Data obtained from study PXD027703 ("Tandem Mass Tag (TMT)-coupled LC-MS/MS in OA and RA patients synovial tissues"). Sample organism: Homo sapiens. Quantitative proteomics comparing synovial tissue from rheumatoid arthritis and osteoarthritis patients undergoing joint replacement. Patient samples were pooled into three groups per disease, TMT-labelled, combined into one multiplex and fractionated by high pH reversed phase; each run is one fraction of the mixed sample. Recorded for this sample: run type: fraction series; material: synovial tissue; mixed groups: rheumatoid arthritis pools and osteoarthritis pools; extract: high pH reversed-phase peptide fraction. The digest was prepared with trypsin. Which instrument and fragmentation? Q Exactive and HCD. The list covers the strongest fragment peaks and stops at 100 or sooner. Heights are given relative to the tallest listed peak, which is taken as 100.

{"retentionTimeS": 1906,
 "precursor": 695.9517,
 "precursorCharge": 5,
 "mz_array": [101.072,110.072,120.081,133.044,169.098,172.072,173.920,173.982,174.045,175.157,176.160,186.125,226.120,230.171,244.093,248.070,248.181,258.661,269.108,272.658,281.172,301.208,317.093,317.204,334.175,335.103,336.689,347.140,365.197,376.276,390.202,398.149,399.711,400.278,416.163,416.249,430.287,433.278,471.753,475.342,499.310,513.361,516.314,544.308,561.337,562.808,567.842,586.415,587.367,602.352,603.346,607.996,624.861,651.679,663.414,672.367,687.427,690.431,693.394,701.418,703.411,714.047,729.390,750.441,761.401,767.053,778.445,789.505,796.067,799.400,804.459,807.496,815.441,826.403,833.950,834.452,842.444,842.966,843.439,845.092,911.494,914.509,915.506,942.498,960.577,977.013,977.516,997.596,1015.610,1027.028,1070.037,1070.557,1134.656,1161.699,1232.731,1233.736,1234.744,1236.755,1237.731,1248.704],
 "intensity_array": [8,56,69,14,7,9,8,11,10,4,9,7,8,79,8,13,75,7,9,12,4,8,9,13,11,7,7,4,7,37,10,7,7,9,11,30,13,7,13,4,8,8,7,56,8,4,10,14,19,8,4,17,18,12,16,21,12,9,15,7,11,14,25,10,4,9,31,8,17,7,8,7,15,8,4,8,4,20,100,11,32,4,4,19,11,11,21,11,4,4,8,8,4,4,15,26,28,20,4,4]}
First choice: [TMT6plex]-WQQGNVFSC[Carbamidomethyl]SVM[Oxidation]HEALHNHYTQK[TMT6plex]SL [85%]
Formula: C147[13C]8H233N41[15N]2O44S2 | Precursor error: +7.3 ppm | Bonds covered: 7 of 24 | Peptide ends: one end was not made by the enzyme | Order not fixed by the main ion series: F7-S10, V11-L25
Explained peaks: 101.07 imm. Q; 110.07 imm. H; 120.08 imm. F; 133.04 imm. C(cam); 230.17 intact tag; 317.09 int(SC[Carbamidomethyl]S-H2O); 334.18 int(VFS); 335.10 int(SC[Carbamidomethyl]S); 347.14 int(C[Carbamidomethyl]SV); 416.25 b1; 516.31 a2; 544.31 b2; 672.37 b3; 687.43 y4-NH3; 729.39 b4; 815.44 a5; 826.40 b5-NH3; 843.44 b5; 914.51 a6; 915.51 a6 M+1; 942.50 b6; 1027.03 y15 2+